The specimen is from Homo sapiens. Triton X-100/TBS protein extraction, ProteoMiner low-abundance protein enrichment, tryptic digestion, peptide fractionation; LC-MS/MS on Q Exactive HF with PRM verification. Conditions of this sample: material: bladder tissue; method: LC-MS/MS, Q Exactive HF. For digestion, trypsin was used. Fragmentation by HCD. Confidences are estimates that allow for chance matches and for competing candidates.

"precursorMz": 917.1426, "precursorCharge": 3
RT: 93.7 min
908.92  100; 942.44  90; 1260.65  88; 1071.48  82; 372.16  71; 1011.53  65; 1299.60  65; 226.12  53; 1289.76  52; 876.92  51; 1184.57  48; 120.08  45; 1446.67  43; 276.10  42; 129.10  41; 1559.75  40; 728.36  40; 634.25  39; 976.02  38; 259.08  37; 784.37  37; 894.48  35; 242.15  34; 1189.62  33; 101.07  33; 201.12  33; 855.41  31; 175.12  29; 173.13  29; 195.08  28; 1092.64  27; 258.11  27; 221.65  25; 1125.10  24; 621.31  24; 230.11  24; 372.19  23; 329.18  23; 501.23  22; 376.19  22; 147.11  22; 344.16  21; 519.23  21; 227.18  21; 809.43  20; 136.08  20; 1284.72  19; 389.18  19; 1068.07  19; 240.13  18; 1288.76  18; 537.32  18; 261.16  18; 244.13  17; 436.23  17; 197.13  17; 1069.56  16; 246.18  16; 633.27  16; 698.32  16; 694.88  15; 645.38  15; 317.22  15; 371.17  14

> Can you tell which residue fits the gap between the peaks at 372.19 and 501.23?
Observed 129.04, residue mass 129.04, matched to glutamate (E).

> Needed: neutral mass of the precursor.
Computed: 2748.406 Da. Method: (m/z − 1.00728) × 3.

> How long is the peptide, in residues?
25 residues.

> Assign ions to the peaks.
147.11 -> y1 | 246.18 -> y2 | 317.22 -> y3 | 1260.65 -> y12 | 694.88 -> y13++ | 809.43 -> y15++ | 894.48 -> y17++ | 976.02 -> y18++ | 1011.53 -> y19++ | 1068.07 -> y20++ | 1125.10 -> y21++ | 1189.62 -> y22++ | 244.13 -> b2 | 372.19 -> b3 | 501.23 -> b4 | 728.36 -> b6 | 129.10 -> y1-H2O | 226.12 -> b2-H2O | 242.15 -> int. AAV | 101.07 -> immonium Q | 136.08 -> immonium Y

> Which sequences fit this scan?
1. (carb)-SLQENIAYGLTQKPTMEEITAAAVK - 99%

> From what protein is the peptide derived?
Antigen peptide transporter 1 (TAP1, Q03518), residues 594 to 618.

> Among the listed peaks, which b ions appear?
b2, b3, b4 and b6.

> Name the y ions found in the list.
y1, y2, y3, y12, y13, y15, y17, y18, y19, y20, y21 and y22.